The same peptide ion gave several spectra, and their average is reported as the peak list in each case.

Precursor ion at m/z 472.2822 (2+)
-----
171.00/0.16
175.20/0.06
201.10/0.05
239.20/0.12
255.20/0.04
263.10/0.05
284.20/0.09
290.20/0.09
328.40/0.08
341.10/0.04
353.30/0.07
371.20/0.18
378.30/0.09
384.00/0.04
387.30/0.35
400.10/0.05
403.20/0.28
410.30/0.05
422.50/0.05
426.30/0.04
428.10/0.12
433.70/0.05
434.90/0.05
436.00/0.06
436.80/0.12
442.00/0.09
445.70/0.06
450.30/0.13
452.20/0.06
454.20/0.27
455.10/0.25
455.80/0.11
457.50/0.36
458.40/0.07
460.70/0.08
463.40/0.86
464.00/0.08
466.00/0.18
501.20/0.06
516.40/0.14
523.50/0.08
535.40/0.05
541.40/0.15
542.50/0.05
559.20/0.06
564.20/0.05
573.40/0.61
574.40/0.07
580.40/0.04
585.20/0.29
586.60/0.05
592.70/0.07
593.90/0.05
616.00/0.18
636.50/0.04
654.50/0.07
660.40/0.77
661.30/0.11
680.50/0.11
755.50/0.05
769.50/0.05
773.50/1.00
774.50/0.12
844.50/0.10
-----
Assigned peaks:
y1 +R	175.20
y2 +D	290.20
y3 +L	403.20
y4 +L	516.40
y5 +G	573.40
y6 +S	660.40
y7 +L	773.50
y7^2	387.30
y8 +A	844.50
b2 +VA	171.00
b3 +L	284.20
b4 +S	371.20
b6 +GL	541.40
b7 +L	654.50
b8 +D	769.50
y7-18	755.50
b4-18	353.30
b5-18	410.30
b7-18	636.50
prec-18^2	463.40
b6 M+1	542.50
y5 M+1	574.40
y6 M+1	661.30
y7 M+1	774.50
Best match: VALSGLLDR
Confidence: 0.99
Modifications: none
Protein match: tRNA (32-2'-O)-methyltransferase regulator trm732 (trm732, O60081)
Protein positions: 411-419

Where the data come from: Source organism: Schizosaccharomyces pombe. Fragmentation mode: CID. Fragment masses are of low resolution, good to about 0.5 m/z.